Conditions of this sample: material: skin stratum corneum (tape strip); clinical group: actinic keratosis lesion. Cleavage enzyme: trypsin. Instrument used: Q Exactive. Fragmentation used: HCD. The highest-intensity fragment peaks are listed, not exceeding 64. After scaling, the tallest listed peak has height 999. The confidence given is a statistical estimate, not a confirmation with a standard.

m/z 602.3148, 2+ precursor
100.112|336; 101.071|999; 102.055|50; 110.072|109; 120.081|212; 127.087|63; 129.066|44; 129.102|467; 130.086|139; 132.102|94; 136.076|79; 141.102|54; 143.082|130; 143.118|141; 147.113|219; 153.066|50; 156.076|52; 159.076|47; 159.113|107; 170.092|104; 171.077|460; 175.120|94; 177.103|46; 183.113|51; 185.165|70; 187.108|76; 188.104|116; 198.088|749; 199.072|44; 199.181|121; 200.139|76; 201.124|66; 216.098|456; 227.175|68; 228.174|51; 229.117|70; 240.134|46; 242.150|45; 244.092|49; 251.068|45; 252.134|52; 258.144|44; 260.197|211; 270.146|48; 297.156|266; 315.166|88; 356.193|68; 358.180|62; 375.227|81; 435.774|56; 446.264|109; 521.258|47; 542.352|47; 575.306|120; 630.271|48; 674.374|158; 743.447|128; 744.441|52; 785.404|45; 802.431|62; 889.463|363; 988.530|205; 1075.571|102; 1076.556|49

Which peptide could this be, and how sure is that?
[Carbamidomethyl]-ASVSQVEADLK
How sure: very likely, 85%
Close rivals: none close

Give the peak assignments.
147.113 [y1], 260.197 [y2], 375.227 [y3], 446.264 [y4], 575.306 [y5], 674.374 [y6], 802.431 [y7], 889.463 [y8], 988.530 [y9], 1075.571 [y10], 129.066 [b1], 216.098 [b2], 315.166 [b3], 129.102 [y1-H2O], 130.086 [y1-NH3], 785.404 [y7-NH3], 198.088 [b2-H2O], 297.156 [b3-H2O], 101.071 [a1], 188.104 [a2], 159.113 [internal-SV-CO], 187.108 [internal-SV], 201.124 [internal-VE-CO], 229.117 [internal-VE], 102.055 [immonium E]

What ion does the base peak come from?
m/z: 101.071 | Ion: a1 | Description: the first residue (A), charge 1+, minus CO